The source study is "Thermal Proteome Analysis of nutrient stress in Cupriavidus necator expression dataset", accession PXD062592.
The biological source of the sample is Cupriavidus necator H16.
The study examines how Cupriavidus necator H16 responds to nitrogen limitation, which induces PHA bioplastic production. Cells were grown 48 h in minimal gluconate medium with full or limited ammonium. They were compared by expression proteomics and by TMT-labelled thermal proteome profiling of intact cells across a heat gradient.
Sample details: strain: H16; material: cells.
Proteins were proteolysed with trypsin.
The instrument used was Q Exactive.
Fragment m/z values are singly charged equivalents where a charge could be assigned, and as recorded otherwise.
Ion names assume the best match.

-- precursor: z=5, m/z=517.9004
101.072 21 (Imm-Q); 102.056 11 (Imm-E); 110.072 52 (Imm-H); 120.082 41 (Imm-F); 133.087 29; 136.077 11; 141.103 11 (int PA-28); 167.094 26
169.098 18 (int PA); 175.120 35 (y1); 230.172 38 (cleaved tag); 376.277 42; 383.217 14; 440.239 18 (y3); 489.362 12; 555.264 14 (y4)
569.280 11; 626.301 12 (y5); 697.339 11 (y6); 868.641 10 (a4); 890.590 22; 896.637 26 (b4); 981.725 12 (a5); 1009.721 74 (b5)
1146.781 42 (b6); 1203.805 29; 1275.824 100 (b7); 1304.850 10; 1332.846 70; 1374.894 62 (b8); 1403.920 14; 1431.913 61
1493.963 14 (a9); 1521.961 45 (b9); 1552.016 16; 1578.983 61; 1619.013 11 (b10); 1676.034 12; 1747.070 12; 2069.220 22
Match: [TMT6plex]-IK[TMT6plex]PVIHEVFPAAQAADAH[Carbamidomethyl]R
Confidence: favoured